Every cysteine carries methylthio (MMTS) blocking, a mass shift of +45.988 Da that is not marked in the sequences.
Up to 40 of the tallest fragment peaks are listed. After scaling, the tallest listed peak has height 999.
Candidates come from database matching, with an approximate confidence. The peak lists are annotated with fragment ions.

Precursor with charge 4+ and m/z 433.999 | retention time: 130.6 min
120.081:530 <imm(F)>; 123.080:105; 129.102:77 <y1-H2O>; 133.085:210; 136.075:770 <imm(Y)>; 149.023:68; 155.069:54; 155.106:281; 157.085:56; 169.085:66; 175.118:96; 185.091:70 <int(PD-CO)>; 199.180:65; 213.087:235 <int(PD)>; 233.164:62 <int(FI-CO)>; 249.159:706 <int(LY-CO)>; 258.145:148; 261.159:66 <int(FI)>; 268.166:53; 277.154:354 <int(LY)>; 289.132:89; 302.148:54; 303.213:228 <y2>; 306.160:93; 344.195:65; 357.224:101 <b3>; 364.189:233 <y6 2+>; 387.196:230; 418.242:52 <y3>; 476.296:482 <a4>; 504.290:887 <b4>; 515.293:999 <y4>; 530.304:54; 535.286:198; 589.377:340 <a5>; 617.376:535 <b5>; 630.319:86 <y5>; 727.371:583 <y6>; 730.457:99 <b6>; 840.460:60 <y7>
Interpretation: RISFILYLPDPDRK 0.99
Elemental formula: C81H129N21O21
Theoretical neutral mass: 1731.9672 Da
Share of listed intensity explained: 79%
Source protein: Prolyl 3,4-dihydroxylase TPA1 (TPA1, P40032)
Organism: Saccharomyces cerevisiae
Measured neutral mass: 1731.967 Da

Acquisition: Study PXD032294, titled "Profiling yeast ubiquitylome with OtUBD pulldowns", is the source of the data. The sample was sourced from Saccharomyces cerevisiae. Sample details: material: whole cell lysate, affinity pulldown eluate; medium: YPD; time: mid-exponential phase. Digest: trypsin. Source instrument: Q Exactive.